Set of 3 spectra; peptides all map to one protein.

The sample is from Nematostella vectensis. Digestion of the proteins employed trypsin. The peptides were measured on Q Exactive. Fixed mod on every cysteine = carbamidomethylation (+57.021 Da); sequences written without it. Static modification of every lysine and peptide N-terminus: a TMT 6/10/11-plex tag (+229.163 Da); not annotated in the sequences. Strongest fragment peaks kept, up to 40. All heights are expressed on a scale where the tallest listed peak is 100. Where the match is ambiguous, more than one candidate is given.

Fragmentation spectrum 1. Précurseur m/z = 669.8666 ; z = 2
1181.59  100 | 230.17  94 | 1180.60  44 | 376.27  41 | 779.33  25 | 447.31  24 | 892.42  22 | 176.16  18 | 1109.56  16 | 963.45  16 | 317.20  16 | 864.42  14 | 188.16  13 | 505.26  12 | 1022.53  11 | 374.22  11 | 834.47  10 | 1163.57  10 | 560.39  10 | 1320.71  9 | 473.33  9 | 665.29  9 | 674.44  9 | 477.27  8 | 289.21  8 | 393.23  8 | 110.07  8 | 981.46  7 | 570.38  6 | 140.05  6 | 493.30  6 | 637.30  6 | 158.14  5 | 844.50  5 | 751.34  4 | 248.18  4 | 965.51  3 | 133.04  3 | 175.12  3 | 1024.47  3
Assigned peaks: 376.27 [y1+], 447.31 [y2+], 560.39 [y3+], 674.44 [y4+], 834.47 [y5+], 965.51 [y6+], 1022.53 [y7+], 317.20 [b1+], 374.22 [b2+], 505.26 [b3+], 665.29 [b4+], 779.33 [b5+], 892.42 [b6+], 963.45 [b7+], 289.21 [a1+], 477.27 [a3+], 637.30 [a4+], 751.34 [a5+], 864.42 [a6+], 133.04 [imm C(cam)], 230.17 [intact tag]
Match: SGMCNLAK (0.99)

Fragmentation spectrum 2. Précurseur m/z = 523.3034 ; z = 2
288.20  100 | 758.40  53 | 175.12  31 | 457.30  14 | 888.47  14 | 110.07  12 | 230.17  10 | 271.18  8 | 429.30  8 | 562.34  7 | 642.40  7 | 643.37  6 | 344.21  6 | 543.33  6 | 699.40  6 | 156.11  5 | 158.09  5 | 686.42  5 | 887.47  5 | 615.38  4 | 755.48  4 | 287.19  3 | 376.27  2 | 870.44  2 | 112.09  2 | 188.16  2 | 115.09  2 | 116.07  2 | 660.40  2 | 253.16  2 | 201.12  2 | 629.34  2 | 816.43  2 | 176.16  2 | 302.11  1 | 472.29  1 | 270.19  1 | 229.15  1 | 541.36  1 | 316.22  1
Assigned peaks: 175.12 [y1+], 288.20 [y2+], 287.19 [b1+], 344.21 [b2+], 457.30 [b3+], 643.37 [b4+], 758.40 [b5+], 158.09 [y1-NH3+], 270.19 [y2-H2O+], 271.18 [y2-NH3+], 316.22 [a2+], 429.30 [a3+], 615.38 [a4+], 302.11 [int. WD], 112.09 [imm R-NH3], 230.17 [intact tag]
Match: GGLWDIR (0.98)

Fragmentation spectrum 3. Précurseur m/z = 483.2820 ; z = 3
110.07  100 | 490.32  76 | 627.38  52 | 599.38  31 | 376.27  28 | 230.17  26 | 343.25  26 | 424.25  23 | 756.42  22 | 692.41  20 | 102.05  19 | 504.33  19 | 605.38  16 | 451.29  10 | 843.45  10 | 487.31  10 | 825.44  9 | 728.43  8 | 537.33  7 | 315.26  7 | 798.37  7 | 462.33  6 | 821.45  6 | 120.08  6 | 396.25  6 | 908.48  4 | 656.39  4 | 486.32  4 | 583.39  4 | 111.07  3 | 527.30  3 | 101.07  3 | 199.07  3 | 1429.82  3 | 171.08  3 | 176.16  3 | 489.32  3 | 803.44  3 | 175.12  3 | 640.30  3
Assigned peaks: 376.27 [y1+], 504.33 [y2+], 605.38 [y3+], 692.41 [y4+], 821.45 [y5+], 343.25 [b1+], 490.32 [b2+], 627.38 [b3+], 756.42 [b4+], 843.45 [b5+], 486.32 [y2-H2O+], 487.31 [y2-NH3+], 803.44 [y5-H2O+], 825.44 [b5-H2O+], 315.26 [a1+], 462.33 [a2+], 599.38 [a3+], 728.43 [a4+], 101.07 [imm Q], 102.05 [imm E], 110.07 [imm H], 120.08 [imm F], 230.17 [intact tag], 111.07 [imm H isotope]
Match: IFHESTQK (0.99)

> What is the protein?
C-1-tetrahydrofolate synthase, cytoplasmic (NEMVEDRAFT_v1g158170, A7RG51).

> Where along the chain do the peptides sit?
GGLWDIR (301-307), IFHESTQK (465-472), SGMCNLAK (735-742).

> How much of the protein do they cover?
Coverage 2% (23/937 residues).